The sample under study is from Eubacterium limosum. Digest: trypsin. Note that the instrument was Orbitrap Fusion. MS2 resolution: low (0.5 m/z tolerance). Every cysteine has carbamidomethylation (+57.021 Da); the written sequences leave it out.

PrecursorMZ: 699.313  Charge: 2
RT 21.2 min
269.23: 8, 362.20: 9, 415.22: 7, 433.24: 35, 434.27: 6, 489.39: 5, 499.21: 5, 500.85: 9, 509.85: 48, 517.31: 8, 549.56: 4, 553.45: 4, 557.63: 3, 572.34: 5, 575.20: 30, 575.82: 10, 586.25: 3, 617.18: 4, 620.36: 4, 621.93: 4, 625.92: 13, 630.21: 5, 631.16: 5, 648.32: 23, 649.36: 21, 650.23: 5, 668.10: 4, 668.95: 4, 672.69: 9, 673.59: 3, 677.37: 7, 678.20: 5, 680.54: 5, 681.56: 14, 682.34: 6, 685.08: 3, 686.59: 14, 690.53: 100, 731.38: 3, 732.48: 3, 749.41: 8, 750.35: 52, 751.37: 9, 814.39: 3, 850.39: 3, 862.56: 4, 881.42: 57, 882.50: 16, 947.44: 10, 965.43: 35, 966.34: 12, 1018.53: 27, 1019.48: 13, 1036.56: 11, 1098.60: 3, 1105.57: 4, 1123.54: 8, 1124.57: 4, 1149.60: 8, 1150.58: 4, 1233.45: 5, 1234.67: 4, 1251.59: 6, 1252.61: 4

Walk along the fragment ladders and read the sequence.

The neutral mass is 1396.611 Da for the 2+ precursor at m/z 699.313.

Start at 19.018 (water plus a proton) and follow the y series from the C-terminus:
y(n) 433.24: +414.22 = a gap (residues unknown)
y(n) 649.36: +216.12 = a gap that may be D + T, or E + S (this step gives no order)
y(n) 750.35: +100.99 = T
y(n) 881.42: +131.07 = M
y(n) 1018.53: +137.11 = H
y(n) 1149.60: +131.07 = M
Remainder from the last y ion to MH+: 248.02 = a gap that may be F + T, or M(+15.99) + T (this step gives no order)

The b-ion series, read from the N-terminus, with a start of 1.007 (one proton):
b(n) 517.31: +516.30 = a gap (residues unknown)
b(n) 648.32: +131.01 = M
b(n) 749.41: +101.09 = T
b(n) 850.39: +100.98 = T
b(n) 965.43: +115.04 = D
b(n) 1036.56: +71.13 = A
b(n) 1123.54: +86.98 = S
b(n) 1251.59: +128.05 = K/Q
The gap from the last b ion to the whole peptide (MH+, less water) is 128.02, which corresponds to K/Q

These steps get as far as <gap 248.02>MHMTTDAS(K/Q)(K/Q), leaving the gaps open.

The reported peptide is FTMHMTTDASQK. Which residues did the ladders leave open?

FT weighs 248.116, for the gap of 248.02.
Whole peptide: calculated 1396.612 Da, measured 1396.611.

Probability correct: 0.99
Peak identities: 690.53 is parent-H2O(2+) | 881.42 is y8 | 750.35 is y7 | 509.85 is y9(2+) | 965.43 is b8 | 433.24 is y4 | 575.20 is y10(2+) | 1018.53 is y9 | 648.32 is b5 | 649.36 is y6 | 882.50 is y8 isotope | 625.92 is y11(2+) | 1019.48 is y9 isotope | 966.34 is b8 isotope | 1036.56 is b9 | 947.44 is b8-H2O | 362.20 is y3 or b3-H2O | 500.85 is y9-H2O(2+) | 751.37 is y7 isotope | 517.31 is b4 | 1149.60 is y10 | 749.41 is b6 | 1123.54 is b10 | 415.22 is y4-H2O | 1251.59 is b11 | 434.27 is y4 isotope | 630.21 is b5-H2O | 489.39 is a4 | 650.23 is y6 isotope | 499.21 is b4-H2O | 1252.61 is b11 isotope | 1124.57 is b10 isotope | 620.36 is a5 | 1150.58 is y10 isotope | 1105.57 is b10-H2O | 850.39 is b7 | 732.48 is y7-H2O | 731.38 is b6-H2O